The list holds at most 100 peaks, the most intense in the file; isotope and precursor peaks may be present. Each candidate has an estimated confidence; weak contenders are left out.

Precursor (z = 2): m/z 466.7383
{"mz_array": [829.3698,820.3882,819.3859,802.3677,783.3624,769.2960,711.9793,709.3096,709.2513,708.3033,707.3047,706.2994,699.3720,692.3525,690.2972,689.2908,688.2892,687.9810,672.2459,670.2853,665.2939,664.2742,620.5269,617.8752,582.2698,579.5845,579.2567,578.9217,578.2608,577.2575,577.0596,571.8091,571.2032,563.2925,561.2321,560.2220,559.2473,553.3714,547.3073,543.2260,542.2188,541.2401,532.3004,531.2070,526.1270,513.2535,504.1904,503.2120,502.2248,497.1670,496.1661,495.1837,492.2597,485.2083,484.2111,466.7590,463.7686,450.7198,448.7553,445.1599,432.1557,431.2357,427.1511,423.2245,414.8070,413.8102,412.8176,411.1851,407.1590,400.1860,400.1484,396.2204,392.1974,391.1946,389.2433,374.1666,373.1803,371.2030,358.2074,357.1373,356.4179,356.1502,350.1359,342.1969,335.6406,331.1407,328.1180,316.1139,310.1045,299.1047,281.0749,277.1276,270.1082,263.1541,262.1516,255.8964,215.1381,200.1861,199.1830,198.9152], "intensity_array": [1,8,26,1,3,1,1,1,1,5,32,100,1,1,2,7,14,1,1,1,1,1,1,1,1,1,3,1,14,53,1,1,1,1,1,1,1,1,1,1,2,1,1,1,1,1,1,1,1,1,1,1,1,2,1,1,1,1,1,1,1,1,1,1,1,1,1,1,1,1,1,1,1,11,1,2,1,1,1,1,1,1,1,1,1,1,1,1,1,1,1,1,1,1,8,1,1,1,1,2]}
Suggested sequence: LLEGEESR (0.99)
Modifications: none; Formula: C38H65N11O16; Precursor error: +1.0 ppm; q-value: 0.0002
Marked peaks: y6+ = 706.2994; y5+ = 577.2575; y6+ isotope = 707.3047; y7+ = 819.3859; y6-H2O+ = 688.2892; y5+ isotope = 578.2608; y3+ = 391.1946; y7+ isotope = 820.3882; y2+ = 262.1516; y6-H2O+ isotope = 689.2908; y6+ 2nd isotope = 708.3033; y6-H2O+ 2nd isotope = 690.2972; y3-NH3+ = 374.1666; y3+ isotope = 392.1974; a2+ = 199.1830; y5-H2O+ = 559.2473; int. EGEE = 445.1599; y4-NH3+ = 503.2120; int. EGE = 316.1139; y6+ 3rd isotope = 709.3096; y2+ isotope = 263.1541; y3-H2O+ = 373.1803; y4-H2O+ = 502.2248

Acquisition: Material from Ovis aries was analysed. Proteins were proteolysed with trypsin. The mass spectrometer was timsTOF Pro.